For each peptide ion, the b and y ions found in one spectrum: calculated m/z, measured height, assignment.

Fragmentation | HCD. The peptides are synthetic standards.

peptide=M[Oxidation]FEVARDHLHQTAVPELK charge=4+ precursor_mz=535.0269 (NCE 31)
1115.5303   5 "b(9)"
885.5040   9 "y(8)"
826.4041   10 "b(14) 2+"
776.8699   11 "b(13) 2+"
757.4454   25 "y(7)"
694.3701   15 "y(12) 2+"
690.8275   7 "b(11) 2+"
664.0217   20 "y(17) 3+"
656.3978   18 "y(6)"
626.7982   6 "b(10) 2+"
614.9989   24 "y(16) 3+"
571.9847   11 "y(15) 3+"
558.2687   6 "b(9) 2+"
538.9619   2 "y(14) 3+"
518.2490   3 "b(13) 3+"
515.2828   25 "y(13) 3+"
511.7851   6 "y(9) 2+"
494.5700   3 "b(12) 3+"
486.2922   100 "y(4)"
460.8874   6 "b(11) 3+"
389.2395   2 "y(3)"
295.1111   6 "b(2)"
260.1969   70 "y(2)"
243.6497   14 "y(4) 2+"
147.1128   31 "y(1)"

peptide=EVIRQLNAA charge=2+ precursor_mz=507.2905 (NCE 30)
924.5261   8 "b(8)"
853.4890   100 "b(7)"
785.4628   75 "y(7)"
739.4461   64 "b(6)"
672.3787   33 "y(6)"
626.3621   28 "b(5)"
498.3035   14 "b(4)"
462.7667   33 "b(8) 2+"
427.2481   22 "b(7) 2+"
370.2267   7 "b(6) 2+"
342.2024   5 "b(3)"
275.1350   19 "y(3)"
229.1183   43 "b(2)"
161.0921   81 "y(2)"

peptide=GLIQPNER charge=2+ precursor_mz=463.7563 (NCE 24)
756.3999   18 "y(6)"
643.3158   43 "y(5)"
515.2573   100 "y(4)"
412.2554   3 "b(4)"
378.7036   8 "y(6) 2+"
322.1616   3 "y(5) 2+"
284.1969   17 "b(3)"
175.1190   2 "y(1)"
171.1128   10 "b(2)"

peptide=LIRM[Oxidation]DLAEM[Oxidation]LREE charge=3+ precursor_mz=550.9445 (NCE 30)
1105.5381   2 "b(9)"
958.5026   12 "b(8)"
893.4033   56 "y(7)"
829.4600   53 "b(7)"
822.3662   86 "y(6)"
769.3711   11 "y(12) 2+"
758.4229   56 "b(6)"
752.3865   7 "b(12) 2+"
712.8290   27 "y(11) 2+"
693.3236   79 "y(5)"
687.8652   11 "b(11) 2+"
645.3389   100 "b(5)"
553.2726   4 "b(9) 2+"
546.2882   72 "y(4)"
479.7549   11 "b(8) 2+"
447.2053   9 "y(7) 2+"
433.2041   44 "y(3)"
415.2336   6 "b(7) 2+"
411.6867   11 "y(6) 2+"
383.2765   4 "b(3)"
379.7151   14 "b(6) 2+"
347.1654   12 "y(5) 2+"
323.1731   72 "b(5) 2+"
227.1754   9 "b(2)"
148.0604   22 "y(1)"